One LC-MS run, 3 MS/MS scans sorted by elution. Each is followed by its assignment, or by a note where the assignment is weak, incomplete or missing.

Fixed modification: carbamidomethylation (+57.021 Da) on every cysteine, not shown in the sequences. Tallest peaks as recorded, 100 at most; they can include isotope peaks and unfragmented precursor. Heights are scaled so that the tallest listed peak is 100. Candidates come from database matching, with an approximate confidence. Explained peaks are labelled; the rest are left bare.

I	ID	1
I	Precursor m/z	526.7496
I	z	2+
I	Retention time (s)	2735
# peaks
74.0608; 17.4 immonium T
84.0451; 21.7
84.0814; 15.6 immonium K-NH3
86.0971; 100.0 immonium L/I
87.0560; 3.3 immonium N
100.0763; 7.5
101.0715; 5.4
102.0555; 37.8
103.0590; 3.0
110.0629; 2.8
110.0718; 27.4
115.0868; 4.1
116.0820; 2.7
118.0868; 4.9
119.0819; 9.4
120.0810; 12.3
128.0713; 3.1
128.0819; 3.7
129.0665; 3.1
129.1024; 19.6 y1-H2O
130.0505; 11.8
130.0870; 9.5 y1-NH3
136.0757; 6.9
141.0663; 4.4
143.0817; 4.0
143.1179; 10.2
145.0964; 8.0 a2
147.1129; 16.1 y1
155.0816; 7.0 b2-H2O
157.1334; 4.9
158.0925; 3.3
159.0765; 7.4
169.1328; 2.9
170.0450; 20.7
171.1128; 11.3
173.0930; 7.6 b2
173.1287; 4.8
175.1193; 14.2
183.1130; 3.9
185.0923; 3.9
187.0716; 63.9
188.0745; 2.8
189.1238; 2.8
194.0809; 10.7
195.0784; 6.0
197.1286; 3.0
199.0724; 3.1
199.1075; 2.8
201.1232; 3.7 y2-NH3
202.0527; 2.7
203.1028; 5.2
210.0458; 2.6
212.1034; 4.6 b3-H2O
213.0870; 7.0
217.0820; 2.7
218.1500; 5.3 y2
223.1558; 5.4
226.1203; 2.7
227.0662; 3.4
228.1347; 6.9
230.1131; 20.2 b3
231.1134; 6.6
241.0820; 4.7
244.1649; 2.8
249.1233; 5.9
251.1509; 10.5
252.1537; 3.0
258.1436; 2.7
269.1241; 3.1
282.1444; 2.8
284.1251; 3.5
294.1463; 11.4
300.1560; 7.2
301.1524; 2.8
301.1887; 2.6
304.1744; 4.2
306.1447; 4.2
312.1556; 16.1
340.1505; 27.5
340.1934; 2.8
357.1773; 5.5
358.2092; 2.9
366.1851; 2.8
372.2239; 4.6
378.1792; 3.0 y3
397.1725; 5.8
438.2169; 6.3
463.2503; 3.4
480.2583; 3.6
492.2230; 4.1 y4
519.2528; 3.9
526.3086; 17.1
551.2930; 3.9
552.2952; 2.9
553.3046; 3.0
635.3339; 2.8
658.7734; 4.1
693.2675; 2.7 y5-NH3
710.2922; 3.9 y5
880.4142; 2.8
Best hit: ATGIW[Dioxidation]NCAK [about even, 40%]

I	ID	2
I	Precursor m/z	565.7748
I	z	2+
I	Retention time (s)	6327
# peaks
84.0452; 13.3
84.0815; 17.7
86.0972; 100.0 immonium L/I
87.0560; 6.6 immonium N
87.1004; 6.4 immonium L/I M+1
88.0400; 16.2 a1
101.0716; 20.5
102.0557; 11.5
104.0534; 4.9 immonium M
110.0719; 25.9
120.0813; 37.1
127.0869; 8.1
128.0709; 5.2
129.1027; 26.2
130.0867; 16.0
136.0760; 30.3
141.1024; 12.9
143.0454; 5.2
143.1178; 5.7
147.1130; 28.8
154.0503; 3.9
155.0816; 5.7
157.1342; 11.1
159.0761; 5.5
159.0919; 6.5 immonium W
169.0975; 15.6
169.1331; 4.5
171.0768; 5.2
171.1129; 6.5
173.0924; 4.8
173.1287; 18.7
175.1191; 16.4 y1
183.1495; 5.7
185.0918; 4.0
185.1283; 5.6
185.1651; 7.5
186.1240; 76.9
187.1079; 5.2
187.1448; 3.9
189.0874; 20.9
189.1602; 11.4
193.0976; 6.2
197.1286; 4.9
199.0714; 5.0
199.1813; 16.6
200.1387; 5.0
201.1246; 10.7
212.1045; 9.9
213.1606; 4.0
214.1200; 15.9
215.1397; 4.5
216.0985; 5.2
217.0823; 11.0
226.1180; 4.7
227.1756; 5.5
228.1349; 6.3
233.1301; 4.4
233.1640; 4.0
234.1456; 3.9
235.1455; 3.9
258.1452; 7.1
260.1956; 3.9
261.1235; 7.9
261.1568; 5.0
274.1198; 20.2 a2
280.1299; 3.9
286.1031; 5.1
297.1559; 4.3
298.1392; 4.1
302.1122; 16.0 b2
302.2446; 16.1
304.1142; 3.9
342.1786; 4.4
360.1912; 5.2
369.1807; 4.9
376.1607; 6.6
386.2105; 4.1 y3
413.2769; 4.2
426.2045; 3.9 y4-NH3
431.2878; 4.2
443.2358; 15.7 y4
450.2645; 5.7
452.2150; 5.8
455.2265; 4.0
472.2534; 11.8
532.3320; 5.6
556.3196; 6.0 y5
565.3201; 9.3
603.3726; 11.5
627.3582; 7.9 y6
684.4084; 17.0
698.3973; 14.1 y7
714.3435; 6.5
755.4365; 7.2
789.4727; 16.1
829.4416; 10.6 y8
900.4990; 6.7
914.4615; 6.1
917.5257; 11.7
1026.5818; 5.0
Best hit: DWMAAIGPNR [highly likely, 95%]
Monoisotopic mass: 1129.5339 Da
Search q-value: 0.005
From protein: Prostaglandin E synthase 2 (pges-2, Q21925)

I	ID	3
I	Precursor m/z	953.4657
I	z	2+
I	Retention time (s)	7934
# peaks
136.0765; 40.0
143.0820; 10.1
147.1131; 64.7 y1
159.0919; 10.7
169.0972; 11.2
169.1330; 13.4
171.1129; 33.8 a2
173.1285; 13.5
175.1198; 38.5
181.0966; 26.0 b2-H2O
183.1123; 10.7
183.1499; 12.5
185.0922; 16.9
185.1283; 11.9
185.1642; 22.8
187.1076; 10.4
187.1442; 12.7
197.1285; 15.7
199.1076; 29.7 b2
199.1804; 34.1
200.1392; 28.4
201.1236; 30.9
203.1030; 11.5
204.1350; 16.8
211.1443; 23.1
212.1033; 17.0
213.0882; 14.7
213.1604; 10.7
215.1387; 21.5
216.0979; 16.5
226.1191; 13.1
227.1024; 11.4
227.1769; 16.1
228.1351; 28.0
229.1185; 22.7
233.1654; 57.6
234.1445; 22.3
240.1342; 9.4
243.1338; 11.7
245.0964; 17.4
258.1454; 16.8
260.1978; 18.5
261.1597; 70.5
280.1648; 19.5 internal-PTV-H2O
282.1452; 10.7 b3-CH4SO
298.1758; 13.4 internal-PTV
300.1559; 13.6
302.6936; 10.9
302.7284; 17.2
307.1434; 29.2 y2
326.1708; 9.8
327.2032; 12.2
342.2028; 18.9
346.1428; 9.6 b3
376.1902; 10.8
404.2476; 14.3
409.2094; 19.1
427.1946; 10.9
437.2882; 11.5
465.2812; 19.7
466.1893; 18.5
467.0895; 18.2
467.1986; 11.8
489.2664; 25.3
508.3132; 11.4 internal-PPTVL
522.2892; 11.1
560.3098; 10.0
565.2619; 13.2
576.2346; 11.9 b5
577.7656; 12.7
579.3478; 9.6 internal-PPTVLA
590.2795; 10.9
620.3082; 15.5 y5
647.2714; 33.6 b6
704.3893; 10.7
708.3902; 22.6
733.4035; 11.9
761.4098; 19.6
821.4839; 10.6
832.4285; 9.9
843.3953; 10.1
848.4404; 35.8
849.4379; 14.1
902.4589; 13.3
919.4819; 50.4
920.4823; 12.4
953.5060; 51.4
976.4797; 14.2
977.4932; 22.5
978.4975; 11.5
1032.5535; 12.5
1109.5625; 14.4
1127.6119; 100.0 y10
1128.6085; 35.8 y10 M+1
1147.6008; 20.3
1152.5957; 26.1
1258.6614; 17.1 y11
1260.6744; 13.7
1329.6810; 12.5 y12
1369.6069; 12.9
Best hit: TPM[Oxidation]TEAMPPTVLAEICK via the M+1 peak [almost certain, 98%]
Monoisotopic mass: 1903.9093 Da
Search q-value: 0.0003
From protein: (3R)-3-hydroxyacyl-CoA dehydrogenase (dhs-25, Q19246)

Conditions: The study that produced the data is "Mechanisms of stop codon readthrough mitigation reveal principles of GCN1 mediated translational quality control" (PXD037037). Species in the dataset: Caenorhabditis elegans and Homo sapiens. Proteins were proteolysed with trypsin. Peptides were fragmented with HCD and the spectra were recorded on Q Exactive HF.